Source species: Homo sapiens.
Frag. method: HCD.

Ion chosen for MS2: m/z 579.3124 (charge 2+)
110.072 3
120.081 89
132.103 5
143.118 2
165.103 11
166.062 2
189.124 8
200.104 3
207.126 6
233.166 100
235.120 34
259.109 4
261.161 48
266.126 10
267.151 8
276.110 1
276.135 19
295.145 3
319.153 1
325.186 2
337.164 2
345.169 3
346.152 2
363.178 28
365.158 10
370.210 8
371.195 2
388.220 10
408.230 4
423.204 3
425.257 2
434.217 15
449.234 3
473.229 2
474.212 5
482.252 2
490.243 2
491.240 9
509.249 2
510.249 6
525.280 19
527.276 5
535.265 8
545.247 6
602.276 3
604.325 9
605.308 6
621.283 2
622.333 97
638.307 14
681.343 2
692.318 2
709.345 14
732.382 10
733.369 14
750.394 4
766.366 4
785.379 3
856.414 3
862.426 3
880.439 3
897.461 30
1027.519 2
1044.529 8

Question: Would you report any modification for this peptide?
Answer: No, there is none to report.

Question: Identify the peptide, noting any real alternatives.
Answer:
1) LFFQPHQAGL	secure

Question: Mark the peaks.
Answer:
ion	m/z
immonium H	110.072
immonium F	120.081
y1	132.103
y2	189.124
int(QA)	200.104
int(PH-CO)	207.126
a2	233.166
int(PH)	235.120
b2	261.161
int(HQ)	266.126
int(FF-CO)	267.151
int(FQ)	276.135
int(FF)	295.145
int(HQA)	337.164
int(QPH)	363.178
y4-H2O	370.210
y4-NH3	371.195
y4	388.220
b3	408.230
int(FFQ)	423.204
int(PHQA)	434.217
y8^2	449.234
int(QPHQ)	491.240
int(FQPH)	510.249
y5	525.280
y6-NH3	605.308
y6	622.333
y7-NH3	733.369
y7	750.394
y8	897.461
y9	1044.529